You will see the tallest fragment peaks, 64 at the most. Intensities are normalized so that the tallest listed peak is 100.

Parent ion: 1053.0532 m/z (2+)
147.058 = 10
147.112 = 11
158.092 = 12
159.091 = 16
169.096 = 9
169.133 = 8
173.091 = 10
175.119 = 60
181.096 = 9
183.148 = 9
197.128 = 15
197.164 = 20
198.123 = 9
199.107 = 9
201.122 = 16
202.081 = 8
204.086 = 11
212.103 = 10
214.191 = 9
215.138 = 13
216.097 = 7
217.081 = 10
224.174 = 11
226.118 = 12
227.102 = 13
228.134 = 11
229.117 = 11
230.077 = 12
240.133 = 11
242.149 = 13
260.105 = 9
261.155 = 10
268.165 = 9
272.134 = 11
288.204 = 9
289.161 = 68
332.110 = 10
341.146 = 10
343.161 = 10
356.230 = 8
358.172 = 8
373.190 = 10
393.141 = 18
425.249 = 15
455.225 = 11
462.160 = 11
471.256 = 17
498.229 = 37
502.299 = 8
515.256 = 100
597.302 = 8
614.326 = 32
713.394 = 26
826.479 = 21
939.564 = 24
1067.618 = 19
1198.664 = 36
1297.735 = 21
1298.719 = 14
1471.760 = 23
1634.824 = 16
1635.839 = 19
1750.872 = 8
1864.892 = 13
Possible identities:
1) KINDYC(pam)VMQLIVVPENR	weak, 45%
2) KLNDYC(pam)VMQLIVVPENR	weak, 45%
The sequence fits with Ile and with Leu.
Precursor neutral mass: 2104.092 Da
Assigned peaks (top candidate): 158.092: y1-NH3 | 169.133: internal VP-CO | 175.119: y1 | 197.128: internal VP | 199.107: internal PE-CO | 202.081: internal ND-CO | 214.191: a2 | 224.174: b2-H2O | 227.102: internal PE | 228.134: internal IN | 230.077: internal ND | 242.149: internal QL | 260.105: internal MQ | 272.134: y2-NH3 | 289.161: y2 | 341.146: internal PEN | 343.161: internal IND | 356.230: b3 | 373.190: internal MQL | 393.141: internal NDY | 471.256: b4 | 498.229: y4-NH3 | 515.256: y4 | 597.302: y5-NH3 | 614.326: y5 | 713.394: y6 | 826.479: y7 | 939.564: y8 | 1067.618: y9 | 1198.664: y10 | 1297.735: y11 | 1471.760: y12 | 1634.824: y13 | 1635.839: y13 M+1

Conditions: The peptides result from digestion with trypsin. Fragmented using HCD.